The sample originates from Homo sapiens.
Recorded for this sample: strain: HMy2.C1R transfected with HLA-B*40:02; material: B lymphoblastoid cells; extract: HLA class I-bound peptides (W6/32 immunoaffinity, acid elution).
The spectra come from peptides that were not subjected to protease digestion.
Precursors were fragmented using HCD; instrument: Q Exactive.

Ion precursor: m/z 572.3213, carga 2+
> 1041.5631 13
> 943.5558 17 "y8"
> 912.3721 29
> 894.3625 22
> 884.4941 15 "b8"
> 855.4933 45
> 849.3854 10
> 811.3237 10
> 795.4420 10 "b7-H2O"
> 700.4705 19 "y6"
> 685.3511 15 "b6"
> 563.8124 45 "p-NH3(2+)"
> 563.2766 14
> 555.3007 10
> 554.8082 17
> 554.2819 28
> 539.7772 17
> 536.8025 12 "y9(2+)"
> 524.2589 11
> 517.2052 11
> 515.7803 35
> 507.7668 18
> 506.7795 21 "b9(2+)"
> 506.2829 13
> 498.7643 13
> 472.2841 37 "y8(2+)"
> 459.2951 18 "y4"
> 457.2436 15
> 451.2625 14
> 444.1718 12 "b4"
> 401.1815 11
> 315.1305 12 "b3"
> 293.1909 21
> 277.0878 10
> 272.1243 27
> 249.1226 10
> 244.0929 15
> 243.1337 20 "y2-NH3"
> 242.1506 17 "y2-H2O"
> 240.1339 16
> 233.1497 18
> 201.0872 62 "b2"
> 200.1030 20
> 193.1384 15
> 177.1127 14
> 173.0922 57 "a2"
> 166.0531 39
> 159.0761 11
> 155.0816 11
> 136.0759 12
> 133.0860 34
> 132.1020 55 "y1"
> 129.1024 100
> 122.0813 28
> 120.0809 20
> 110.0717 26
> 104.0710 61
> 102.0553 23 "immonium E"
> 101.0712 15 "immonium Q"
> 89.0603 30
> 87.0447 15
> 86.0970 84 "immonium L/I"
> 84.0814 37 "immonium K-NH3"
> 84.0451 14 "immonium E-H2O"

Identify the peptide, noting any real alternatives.
1. AENEKLKAQL - 0.99

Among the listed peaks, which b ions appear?
b2, b3, b4, b6, b8 and b9.

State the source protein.
Protein phosphatase 1 regulatory subunit 12A (PPP1R12A, O14974), residues 941 to 950.

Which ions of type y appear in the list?
y1, y4, y6, y8 and y9.

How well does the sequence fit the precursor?
theoretical_mz=572.3220; error=-1.3 ppm.